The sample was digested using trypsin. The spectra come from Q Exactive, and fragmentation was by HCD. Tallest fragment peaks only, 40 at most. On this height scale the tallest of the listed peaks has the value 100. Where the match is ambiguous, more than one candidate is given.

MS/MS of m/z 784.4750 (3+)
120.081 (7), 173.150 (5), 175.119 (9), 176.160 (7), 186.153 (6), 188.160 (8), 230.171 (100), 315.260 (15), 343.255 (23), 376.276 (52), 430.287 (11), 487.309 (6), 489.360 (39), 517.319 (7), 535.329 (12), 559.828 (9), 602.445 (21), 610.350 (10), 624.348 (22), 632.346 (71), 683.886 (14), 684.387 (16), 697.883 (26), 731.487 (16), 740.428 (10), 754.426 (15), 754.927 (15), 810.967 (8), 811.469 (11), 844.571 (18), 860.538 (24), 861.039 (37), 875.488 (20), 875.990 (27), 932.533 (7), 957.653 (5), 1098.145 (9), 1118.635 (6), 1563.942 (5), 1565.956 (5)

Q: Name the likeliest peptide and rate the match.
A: (+229.16)-LSSN(+0.98)K(+229.16)EEFILEILK(+229.16) (near certain, 99%)

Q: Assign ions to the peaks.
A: immonium F = 120.081 | tag ion = 230.171 | a1 = 315.260 | b1 = 343.255 | y1 = 376.276 | b2 = 430.287 | int. K(+229.16)E = 487.309 | y2 = 489.360 | b3 = 517.319 | b6++ = 559.828 | y3 = 602.445 | b7++ = 624.348 | b4 = 632.346 | b8++ = 697.883 | y4 = 731.487 | b9++ = 754.426 | b9++ isotope = 754.927 | b10++ = 810.967 | b10++ isotope = 811.469 | y5 = 844.571 | y10++ = 860.538 | y10++ isotope = 861.039 | b11++ = 875.488 | b11++ isotope = 875.990 | y6 = 957.653

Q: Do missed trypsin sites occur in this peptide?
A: The peptide has 1, after K5.

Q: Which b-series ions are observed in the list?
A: b1, b2, b3, b4, b6, b7, b8, b9, b10 and b11.